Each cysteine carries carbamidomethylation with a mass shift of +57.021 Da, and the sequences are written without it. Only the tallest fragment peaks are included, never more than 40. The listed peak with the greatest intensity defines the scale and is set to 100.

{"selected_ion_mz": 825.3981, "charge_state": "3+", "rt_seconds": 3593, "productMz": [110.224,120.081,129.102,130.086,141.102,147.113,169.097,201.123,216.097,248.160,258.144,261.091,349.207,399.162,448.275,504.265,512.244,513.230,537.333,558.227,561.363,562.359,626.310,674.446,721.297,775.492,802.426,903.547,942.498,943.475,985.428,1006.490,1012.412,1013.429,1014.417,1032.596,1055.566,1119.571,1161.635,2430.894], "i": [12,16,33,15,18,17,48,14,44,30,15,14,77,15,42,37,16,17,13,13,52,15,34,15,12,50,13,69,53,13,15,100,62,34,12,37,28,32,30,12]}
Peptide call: [Acetyl]-DSDHCFPLPAMEEGATILVTTK [90%]
PTMs: acetylation on the N-terminus; Elemental formula: C107H168N26O37S2; Calculated monoisotopic mass: 2473.1505 Da; Precursor mass error: +8.9 ppm; Explained intensity: 42%; From protein: Tumor necrosis factor receptor superfamily member 17 (TNFRSF17, Q02223); Location: 139-160; Taxon: Homo sapiens
Ions assigned:
| m/z | ion |
|---|---|
| 120.08 | imm(F) |
| 129.10 | y1-18 |
| 130.09 | y1-17 |
| 147.11 | y1 |
| 248.16 | y2 |
| 349.21 | y3 |
| 448.28 | y4 |
| 558.23 | internal PAMEE |
| 561.36 | y5 |
| 674.45 | y6 |
| 775.49 | y7 |
| 903.55 | y9 |
| 1032.60 | y10 |
| 1161.64 | y11 |

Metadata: The sample was obtained from Homo sapiens. These are HCD spectra.